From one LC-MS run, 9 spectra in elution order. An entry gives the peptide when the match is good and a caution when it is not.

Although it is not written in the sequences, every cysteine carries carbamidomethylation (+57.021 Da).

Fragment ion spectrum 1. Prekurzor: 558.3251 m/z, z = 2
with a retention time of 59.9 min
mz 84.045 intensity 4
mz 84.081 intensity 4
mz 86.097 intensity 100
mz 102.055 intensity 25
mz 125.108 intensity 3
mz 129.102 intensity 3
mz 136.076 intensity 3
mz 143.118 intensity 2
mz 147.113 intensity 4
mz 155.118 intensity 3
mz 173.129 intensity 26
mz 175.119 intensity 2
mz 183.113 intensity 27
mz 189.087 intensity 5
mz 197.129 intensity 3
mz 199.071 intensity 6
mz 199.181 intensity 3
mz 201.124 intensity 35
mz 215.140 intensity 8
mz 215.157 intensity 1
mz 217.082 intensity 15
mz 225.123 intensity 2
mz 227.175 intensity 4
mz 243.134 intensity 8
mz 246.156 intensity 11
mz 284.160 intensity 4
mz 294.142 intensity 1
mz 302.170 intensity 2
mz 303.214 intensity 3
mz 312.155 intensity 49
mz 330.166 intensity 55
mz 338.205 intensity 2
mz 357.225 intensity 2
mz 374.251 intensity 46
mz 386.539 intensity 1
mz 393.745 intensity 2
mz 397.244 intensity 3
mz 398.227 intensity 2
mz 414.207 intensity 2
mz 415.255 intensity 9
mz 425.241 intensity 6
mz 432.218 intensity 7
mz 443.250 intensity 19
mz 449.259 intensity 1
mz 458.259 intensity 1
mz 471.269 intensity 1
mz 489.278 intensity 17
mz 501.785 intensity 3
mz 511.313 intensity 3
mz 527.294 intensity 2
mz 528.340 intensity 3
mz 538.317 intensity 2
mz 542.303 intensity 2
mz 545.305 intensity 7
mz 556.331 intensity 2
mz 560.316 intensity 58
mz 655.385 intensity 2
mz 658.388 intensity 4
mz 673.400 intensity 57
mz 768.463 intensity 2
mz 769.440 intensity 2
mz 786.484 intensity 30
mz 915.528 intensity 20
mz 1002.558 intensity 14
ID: LSELLADARK
Match probability: 99%
Labelled peaks:
86.10 → imm(L/I)
560.32 → y5
673.40 → y6
330.17 → b3
312.16 → b3-18
374.25 → y3
201.12 → b2
786.48 → y7
183.11 → b2-18
173.13 → a2
102.06 → imm(E)
915.53 → y8
443.25 → b4
489.28 → y4
217.08 → int. SE
1002.56 → y9
415.26 → a4
243.13 → int. EL
215.14 → int. EL-28
199.07 → int. SE-18
425.24 → b4-18
189.09 → int. SE-28
84.05 → imm(E-18)
147.11 → y1
84.08 → imm(K-17)
227.18 → int. LL
129.10 → y1-18
501.79 → y9(2+)
303.21 → y2
528.34 → a5
199.18 → int. LL-28
556.33 → b5
655.39 → y6-18
393.75 → y7(2+)
542.30 → y5-18
225.12 → int. EL-18
414.21 → int. ADAR
357.23 → y3-17
302.17 → a3
449.26 → y8-18(2+)
471.27 → y4-18

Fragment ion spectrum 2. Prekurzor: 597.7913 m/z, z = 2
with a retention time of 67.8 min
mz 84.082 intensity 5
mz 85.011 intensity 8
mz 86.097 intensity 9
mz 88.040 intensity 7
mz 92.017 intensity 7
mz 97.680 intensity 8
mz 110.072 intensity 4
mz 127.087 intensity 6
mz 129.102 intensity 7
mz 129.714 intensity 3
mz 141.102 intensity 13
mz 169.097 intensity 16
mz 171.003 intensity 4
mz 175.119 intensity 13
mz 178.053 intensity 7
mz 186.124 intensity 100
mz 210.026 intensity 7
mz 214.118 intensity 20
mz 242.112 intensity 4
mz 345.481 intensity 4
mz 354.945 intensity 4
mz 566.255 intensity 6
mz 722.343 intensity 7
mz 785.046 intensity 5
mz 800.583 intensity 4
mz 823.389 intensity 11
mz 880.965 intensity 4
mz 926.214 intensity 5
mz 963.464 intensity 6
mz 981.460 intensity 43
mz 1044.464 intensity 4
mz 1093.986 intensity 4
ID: NVGTTGVEFDR
Match probability: 99%
Labelled peaks:
186.12 → a2
981.46 → y9
214.12 → b2
175.12 → y1
823.39 → y7
88.04 → imm(D)
722.34 → y6
566.26 → y4

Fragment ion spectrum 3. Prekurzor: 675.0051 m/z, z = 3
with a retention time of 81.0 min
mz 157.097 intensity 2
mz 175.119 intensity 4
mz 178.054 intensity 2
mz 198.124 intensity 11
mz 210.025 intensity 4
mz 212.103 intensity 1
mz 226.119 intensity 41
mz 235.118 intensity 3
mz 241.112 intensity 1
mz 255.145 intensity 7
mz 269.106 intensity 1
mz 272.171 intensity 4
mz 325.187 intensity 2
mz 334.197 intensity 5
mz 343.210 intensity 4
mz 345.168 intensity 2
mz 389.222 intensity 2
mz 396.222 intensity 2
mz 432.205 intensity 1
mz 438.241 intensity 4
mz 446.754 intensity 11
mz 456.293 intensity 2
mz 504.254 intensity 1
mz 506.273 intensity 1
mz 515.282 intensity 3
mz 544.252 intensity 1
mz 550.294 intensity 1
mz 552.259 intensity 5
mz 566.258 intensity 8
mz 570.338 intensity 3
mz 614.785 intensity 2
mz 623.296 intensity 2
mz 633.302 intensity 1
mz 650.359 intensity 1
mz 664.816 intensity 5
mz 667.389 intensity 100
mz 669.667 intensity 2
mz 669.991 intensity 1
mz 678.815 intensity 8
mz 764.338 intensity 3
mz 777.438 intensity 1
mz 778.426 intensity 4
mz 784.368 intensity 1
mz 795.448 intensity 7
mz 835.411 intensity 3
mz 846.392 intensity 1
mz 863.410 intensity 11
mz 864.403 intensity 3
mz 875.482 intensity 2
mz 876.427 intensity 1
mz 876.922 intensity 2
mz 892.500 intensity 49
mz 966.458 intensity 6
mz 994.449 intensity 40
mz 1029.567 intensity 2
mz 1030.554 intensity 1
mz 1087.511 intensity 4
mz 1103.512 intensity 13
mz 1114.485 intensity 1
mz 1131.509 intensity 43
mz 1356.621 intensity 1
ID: SPYREMVMHPQPNLAPR
Match probability: 99%
Labelled peaks:
667.39 → y6
892.50 → y8
1131.51 → b9
226.12 → int. PQ
994.45 → b8
1103.51 → a9
863.41 → b7
446.75 → y8(2+)
198.12 → int. PQ-28
566.26 → b9(2+)
678.82 → b11(2+)
255.15 → y2-17
795.45 → y7
966.46 → a8
334.20 → y6(2+)
343.21 → y3
175.12 → y1
272.17 → y2
778.43 → y7-17
438.24 → y8-17(2+)
515.28 → y9(2+)
835.41 → a7
764.34 → b6
570.34 → y5
235.12 → int. HP
456.29 → y4
1029.57 → y9
325.19 → int. PNL
614.79 → b10(2+)
876.92 → b15(2+)+i
157.10 → a2
875.48 → y8-17
396.22 → int. PNLA
1356.62 → b11
633.30 → b5
876.43 → b15(2+)
241.11 → int. MH-28
269.11 → int. MH
432.21 → b7(2+)
504.25 → b4
1114.49 → b9-17
650.36 → y6-17
212.10 → int. PN
784.37 → b13(2+)

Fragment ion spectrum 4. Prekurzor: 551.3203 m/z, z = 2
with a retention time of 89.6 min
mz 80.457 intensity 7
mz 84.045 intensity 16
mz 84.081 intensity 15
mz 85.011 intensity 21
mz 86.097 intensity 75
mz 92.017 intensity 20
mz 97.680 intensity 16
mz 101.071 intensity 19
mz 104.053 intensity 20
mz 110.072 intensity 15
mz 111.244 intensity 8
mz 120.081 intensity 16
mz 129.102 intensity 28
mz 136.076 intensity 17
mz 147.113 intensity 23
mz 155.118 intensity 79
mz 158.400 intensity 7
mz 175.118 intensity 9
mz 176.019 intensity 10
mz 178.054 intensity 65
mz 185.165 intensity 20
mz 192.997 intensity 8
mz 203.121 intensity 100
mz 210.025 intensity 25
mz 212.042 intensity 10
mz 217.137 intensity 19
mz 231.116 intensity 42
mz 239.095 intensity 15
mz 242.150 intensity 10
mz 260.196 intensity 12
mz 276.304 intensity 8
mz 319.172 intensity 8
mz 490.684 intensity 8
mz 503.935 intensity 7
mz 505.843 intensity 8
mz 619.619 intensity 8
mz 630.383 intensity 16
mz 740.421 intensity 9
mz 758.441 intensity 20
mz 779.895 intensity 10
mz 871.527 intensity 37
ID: VMLQQEILK
Match probability: 99%
Labelled peaks:
203.12 → a2
86.10 → imm(L/I)
231.12 → b2
871.53 → y7
129.10 → y1-18
147.11 → y1
758.44 → y6
104.05 → imm(M)
101.07 → imm(Q)
630.38 → y5
84.05 → imm(E-18)
84.08 → imm(K-17)
260.20 → y2
242.15 → int. LQ

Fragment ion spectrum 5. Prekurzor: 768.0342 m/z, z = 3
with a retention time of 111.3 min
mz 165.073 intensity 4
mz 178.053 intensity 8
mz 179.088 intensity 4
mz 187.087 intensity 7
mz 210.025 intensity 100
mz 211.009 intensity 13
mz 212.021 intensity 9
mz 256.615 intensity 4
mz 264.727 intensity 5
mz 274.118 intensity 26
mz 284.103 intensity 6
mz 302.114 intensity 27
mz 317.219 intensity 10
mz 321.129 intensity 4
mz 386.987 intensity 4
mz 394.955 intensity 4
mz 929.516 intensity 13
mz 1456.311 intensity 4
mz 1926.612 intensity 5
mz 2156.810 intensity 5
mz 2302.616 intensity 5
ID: DWYEQDANTLHPRPFDGLK
Match probability: 60%
Other candidates: anything else (confidence 40%)
Labelled peaks:
302.11 → b2
274.12 → a2
929.52 → y8
317.22 → y3
284.10 → b2-18

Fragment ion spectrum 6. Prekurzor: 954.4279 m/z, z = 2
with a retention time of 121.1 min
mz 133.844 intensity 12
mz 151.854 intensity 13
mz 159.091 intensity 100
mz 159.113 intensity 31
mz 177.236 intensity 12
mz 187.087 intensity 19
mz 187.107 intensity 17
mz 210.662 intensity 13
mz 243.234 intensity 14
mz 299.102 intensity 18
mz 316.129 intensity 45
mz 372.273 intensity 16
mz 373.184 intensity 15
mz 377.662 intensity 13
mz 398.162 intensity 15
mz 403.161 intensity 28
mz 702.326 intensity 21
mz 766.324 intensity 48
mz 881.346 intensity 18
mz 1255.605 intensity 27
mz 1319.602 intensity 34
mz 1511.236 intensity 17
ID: SVWESPIDIDPTCGGM[Oxidation]K
Match probability: 90%
Labelled peaks:
159.09 → imm(W)
766.32 → y7
316.13 → int. WE
1319.60 → y12
159.11 → a2
403.16 → int. WES
702.33 → y7-64
881.35 → y8
187.11 → b2
373.18 → b3

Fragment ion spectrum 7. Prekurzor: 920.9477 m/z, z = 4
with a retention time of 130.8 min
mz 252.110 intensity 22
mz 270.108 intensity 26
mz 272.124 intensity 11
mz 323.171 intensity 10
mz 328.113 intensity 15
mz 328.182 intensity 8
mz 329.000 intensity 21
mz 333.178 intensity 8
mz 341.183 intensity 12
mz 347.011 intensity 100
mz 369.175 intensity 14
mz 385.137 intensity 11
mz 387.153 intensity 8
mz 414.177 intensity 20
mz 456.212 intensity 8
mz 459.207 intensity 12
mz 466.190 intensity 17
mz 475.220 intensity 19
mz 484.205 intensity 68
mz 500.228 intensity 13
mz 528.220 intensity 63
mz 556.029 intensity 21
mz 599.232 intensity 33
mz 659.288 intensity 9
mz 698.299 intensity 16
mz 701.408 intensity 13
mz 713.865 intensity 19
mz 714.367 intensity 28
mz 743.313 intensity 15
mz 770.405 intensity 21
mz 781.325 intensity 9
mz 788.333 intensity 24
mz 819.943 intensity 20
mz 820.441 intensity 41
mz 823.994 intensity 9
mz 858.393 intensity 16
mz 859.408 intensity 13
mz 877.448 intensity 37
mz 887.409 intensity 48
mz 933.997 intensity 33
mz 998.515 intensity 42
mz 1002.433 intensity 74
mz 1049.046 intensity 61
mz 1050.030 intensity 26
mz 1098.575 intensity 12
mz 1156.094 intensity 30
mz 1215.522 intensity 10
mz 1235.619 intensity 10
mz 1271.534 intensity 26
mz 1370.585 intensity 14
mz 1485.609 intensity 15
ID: FEHNPYVDPDGVDVTELDVLPFNTHEQIRER
Match probability: 99%
Labelled peaks:
1002.43 → b8
484.21 → int. PDGVD
528.22 → b4
1049.05 → y17(2+)
887.41 → b7
998.52 → y16(2+)
877.45 → y14(2+)
934.00 → y15(2+)
1156.09 → y19(2+)
714.37 → y11(2+)+i
1271.53 → b11
270.11 → int. PDG
788.33 → b6
252.11 → int. HN
770.41 → y12(2+)
819.94 → y13(2+)
414.18 → b3
475.22 → int. PYVD
713.87 → y11(2+)
743.31 → b13(2+)
1485.61 → b13
328.11 → int. DPD
1370.59 → b12
369.18 → int. PDGV
859.41 → a7
701.41 → y5
500.23 → a4
1098.58 → y18(2+)
459.21 → int. TELD
272.12 → int. DGV
385.14 → int. DPDG
323.17 → y7(3+)
387.15 → int. DGVD

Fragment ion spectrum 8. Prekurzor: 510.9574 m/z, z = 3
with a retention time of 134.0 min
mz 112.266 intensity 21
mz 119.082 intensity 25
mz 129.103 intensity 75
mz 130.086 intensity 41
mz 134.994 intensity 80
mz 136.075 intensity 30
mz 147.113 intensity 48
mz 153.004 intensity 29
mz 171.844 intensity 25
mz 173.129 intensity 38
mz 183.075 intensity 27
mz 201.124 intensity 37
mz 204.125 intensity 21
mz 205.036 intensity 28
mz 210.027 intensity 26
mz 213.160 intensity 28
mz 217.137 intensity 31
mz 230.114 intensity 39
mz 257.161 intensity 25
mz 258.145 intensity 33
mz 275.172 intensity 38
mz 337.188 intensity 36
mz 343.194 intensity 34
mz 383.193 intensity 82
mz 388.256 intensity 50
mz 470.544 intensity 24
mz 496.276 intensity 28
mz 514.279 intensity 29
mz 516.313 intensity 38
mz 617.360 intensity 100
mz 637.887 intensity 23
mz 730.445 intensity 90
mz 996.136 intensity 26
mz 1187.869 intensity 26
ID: EATVIMGVLTQLQK
Match probability: 99%
Labelled peaks:
617.36 → y5
730.45 → y6
383.19 → b4-18
129.10 → y1-18
388.26 → y3
147.11 → y1
130.09 → y1-17
230.11 → int. TQ
516.31 → y4
173.13 → int. TV-28
275.17 → y2
201.12 → int. TV
258.15 → y2-17
213.16 → int. VI
496.28 → b5-18
183.08 → b2-18
257.16 → y2-18

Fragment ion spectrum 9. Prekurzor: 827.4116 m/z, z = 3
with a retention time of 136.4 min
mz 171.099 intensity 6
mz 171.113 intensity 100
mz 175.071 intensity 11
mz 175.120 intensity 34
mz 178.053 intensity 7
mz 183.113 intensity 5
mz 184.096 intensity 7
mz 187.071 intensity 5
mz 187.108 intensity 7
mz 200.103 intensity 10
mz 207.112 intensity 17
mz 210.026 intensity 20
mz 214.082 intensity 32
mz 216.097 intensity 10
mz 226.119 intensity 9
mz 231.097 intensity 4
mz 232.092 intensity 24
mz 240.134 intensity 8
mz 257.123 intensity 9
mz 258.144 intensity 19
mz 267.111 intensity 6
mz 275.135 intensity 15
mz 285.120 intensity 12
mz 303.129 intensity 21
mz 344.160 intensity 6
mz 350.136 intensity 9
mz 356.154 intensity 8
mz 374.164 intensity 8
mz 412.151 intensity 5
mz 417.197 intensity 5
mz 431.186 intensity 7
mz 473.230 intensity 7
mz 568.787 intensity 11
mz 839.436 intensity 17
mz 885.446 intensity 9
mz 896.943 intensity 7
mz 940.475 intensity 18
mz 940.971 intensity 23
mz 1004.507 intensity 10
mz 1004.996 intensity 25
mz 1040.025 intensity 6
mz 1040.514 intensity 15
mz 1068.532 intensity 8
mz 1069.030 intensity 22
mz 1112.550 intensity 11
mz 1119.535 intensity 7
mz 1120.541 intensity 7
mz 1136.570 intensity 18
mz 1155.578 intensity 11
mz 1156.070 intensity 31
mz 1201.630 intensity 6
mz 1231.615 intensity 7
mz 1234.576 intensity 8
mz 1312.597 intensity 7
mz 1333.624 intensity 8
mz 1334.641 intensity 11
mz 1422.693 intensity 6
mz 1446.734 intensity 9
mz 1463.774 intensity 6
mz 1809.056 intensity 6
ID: AVSSGAQSDTLLVDSFNRFFYR
Match probability: 90%
Labelled peaks:
171.11 → b2
175.12 → y1
214.08 → int. SSG-18
232.09 → int. SSG
940.97 → y15(2+)+i
303.13 → int. SSGA
258.14 → b3
1136.57 → y8
940.48 → y15(2+)
839.44 → y13(2+)
1112.55 → b12-18
1155.58 → y20(2+)
568.79 → y8(2+)
175.07 → int. SS
1004.51 → y16(2+)
216.10 → int. QS
200.10 → int. AQ
1446.73 → y11-17
350.14 → int. DSF
885.45 → y6-17
257.12 → int. GAQ
1333.62 → y10-17
1234.58 → y9-17
1068.53 → y18(2+)
240.13 → b3-18
896.94 → y14(2+)
1120.54 → y8-17+i
473.23 → b6
187.11 → int. VS
1119.54 → y8-17
1040.03 → y17(2+)
344.16 → int. SGAQ
417.20 → int. SDTL

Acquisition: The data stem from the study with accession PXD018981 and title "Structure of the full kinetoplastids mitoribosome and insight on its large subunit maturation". Species in the dataset: Leishmania tarentolae and Trypanosoma cruzi cruzi. Proteins precipitated in cold ammonium acetate/methanol, digested with trypsin, analysed by nanoLC-MS/MS on a Q Exactive Plus with EASY-nanoLC 1000, label-free. Enzymatic digestion was performed using trypsin.